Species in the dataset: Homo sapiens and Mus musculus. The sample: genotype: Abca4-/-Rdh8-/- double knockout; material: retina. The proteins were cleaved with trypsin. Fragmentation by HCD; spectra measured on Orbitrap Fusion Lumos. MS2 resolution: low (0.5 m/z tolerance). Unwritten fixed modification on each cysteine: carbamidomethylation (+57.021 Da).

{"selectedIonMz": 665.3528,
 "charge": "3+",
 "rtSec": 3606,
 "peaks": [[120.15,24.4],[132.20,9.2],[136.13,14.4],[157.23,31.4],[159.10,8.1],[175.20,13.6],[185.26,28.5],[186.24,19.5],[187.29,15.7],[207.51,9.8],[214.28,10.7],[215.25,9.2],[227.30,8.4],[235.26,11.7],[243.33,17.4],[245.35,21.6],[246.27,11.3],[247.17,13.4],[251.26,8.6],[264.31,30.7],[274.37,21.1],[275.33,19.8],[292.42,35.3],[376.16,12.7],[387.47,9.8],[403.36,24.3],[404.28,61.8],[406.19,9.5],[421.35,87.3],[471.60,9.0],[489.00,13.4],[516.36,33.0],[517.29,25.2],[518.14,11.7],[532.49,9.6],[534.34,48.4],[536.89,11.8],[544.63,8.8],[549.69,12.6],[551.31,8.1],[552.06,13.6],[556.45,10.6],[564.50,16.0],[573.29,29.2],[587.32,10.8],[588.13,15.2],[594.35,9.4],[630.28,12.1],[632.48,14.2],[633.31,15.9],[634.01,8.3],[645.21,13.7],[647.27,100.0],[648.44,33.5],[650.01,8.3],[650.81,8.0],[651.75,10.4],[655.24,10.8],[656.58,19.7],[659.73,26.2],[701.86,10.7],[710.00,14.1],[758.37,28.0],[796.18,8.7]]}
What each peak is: {"175.20": "y1", "274.37": "y2", "403.36": "y3", "516.36": "y4", "573.29": "y5", "587.32": "y10++", "645.21": "y11++", "214.28": "b2", "647.27": "b11++", "157.23": "y1-H2O", "659.73": "prec-H2O+++"}
Best candidate: NVEHIIDSLRDEGIEVR
Conf.: weak
Runners-up: nothing close
Measured neutral mass: 1993.037 Da